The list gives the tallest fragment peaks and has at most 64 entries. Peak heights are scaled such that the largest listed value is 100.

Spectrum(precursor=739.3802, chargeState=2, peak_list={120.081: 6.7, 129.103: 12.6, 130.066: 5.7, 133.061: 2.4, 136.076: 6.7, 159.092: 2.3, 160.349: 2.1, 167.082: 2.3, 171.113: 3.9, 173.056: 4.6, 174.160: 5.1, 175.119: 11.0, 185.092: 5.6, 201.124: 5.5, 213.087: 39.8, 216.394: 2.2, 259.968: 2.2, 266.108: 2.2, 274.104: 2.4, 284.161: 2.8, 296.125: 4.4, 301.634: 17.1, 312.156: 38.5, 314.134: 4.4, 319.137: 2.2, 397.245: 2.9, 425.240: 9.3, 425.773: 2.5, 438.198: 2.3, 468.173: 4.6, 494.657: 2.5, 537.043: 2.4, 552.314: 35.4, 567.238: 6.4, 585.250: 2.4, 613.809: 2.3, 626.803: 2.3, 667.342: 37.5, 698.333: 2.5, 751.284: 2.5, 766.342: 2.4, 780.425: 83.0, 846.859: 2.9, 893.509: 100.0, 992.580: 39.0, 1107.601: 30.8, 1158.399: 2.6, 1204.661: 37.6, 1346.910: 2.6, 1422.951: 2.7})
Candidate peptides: {"GDTPDVIIDTYLR": "99%"}
Calculated monoisotopic mass: 1476.7460 Da
Order not shown by the fragments: G1-D2, T10-L12
Interpreted peaks: 175.12 y1, 552.31 y4, 667.34 y5, 780.43 y6, 893.51 y7, 992.58 y8, 1107.60 y9, 1204.66 y10, 173.06 b2, 274.10 b3, 585.25 b6, 698.33 b7, 468.17 b5-H2O, 567.24 b6-H2O, 185.09 int PD-CO, 213.09 int PD, 296.13 int DTP-H2O, 312.16 int PDV, 314.13 int DTP, 425.24 int PDVI, 136.08 Imm-Y

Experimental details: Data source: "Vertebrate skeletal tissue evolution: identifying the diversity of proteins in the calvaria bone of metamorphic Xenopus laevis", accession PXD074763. This sample is of Xenopus laevis origin. Sample details: material: calvaria bone (frontoparietal); time: stage NF60 (metamorphic tadpole). Digestion: trypsin. Which instrument? Q Exactive HF-X. Peaks come from MaxQuant's processed lists, in which most multiply charged fragments are given as 1+.